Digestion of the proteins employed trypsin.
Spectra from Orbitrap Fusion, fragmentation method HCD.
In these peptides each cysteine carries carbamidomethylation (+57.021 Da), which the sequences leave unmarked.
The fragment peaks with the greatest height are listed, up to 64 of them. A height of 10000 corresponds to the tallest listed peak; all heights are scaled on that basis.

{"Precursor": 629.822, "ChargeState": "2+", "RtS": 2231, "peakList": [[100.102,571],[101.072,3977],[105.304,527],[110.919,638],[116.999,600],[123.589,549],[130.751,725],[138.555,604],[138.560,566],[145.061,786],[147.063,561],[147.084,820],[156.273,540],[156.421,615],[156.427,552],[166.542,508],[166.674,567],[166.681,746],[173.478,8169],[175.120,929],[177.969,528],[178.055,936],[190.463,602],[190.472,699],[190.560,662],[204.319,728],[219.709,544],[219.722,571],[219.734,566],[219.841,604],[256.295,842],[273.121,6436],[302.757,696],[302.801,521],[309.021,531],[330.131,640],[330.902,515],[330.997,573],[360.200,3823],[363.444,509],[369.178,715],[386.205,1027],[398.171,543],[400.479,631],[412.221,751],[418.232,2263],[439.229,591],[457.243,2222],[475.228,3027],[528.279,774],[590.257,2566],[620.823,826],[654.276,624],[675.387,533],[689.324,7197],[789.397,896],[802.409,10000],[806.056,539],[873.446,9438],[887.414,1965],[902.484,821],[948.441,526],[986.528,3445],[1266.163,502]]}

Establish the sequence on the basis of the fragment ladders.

The precursor ion at m/z 629.822 carries charge 2+, so its neutral mass is 1257.629 Da.

y ions, from the C-terminus, starting at water plus a proton (19.018):
y1 175.120: +156.102 = R
y3 360.200: +185.080 = a gap (could be A + N, or G + Q, in either order)
y4 475.228: +115.028 = D
y5 590.257: +115.029 = D
y6 689.324: +99.067 = V
y7 802.409: +113.085 = L/I
y8 873.446: +71.037 = A
y9 986.528: +113.082 = L/I
Gap between the last y ion and the whole peptide (MH+): 272.11 = a stretch that the mass alone does not identify

b ladder from the N-terminus, baseline proton = 1.007:
b2 145.061: +144.054 = a gap (could be G + S, in either order)
b3 273.121: +128.060 = Q
b4 386.205: +113.084 = L/I
b5 457.243: +71.038 = A

Together the steps give (144.054 Da)QLALVDD(185.080 Da)R, with each open stretch written as its mass. Read L as L or I.

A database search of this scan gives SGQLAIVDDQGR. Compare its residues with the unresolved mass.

- SG: calculated 144.053, observed 144.054
- QG: calculated 185.080, observed 185.080
Its calculated mass is 1257.631 Da, and the precursor gives 1257.629.

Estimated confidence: 0.99
What each peak is: imm. Q at 101.072, b2 at 145.061, y1 at 175.120, b3 at 273.121, internal VDD at 330.131, y3 at 360.200, b4-NH3 at 369.178, b4 at 386.205, b5-H2O at 439.229, b5 at 457.243, y4 at 475.228, y5 at 590.257, precursor-H2O 2+ at 620.823, y6 at 689.324, y7 at 802.409, y8 at 873.446, y9 at 986.528